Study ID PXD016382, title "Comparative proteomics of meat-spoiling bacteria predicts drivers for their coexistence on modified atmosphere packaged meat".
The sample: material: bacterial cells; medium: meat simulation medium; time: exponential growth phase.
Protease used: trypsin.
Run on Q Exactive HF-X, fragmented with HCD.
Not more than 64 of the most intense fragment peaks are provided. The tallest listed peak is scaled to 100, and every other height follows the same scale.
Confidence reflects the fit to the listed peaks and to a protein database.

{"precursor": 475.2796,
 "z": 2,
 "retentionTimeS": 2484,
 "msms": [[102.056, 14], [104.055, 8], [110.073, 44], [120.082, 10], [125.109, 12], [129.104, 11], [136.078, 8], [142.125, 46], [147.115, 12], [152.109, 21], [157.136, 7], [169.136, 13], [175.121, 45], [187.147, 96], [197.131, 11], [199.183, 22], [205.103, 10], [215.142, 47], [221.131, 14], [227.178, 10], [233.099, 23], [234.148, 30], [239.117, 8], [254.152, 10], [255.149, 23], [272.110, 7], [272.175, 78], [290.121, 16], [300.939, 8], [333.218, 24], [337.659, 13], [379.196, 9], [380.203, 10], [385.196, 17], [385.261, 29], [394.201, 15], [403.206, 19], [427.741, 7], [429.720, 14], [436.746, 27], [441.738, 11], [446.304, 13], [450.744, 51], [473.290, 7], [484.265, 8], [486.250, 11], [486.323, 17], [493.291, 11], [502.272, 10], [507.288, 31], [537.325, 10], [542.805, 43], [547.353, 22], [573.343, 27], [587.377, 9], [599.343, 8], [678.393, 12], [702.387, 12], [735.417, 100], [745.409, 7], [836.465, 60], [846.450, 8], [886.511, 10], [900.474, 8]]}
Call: LTGMTLVSK
Reliability: 99%
Also possible: -
Intensity explained: 39%
Cleavages seen: 8 of 8
Observed mass: 948.545 Da
Residues the ladder does not order: none
Fragment assignments: immonium M = 104.055, y1-H2O = 129.104, y1 = 147.115, a2 = 187.147, b2-H2O = 197.131, b2 = 215.142, y2 = 234.148, b3-H2O = 254.152, TGM-H2O internal = 272.110, TGM internal = 290.121, y3 = 333.218, b4-H2O = 385.196, b4 = 403.206, y4 = 446.304, b5-H2O = 486.250, y5 = 547.353, y6 = 678.393, y7 = 735.417, y8 = 836.465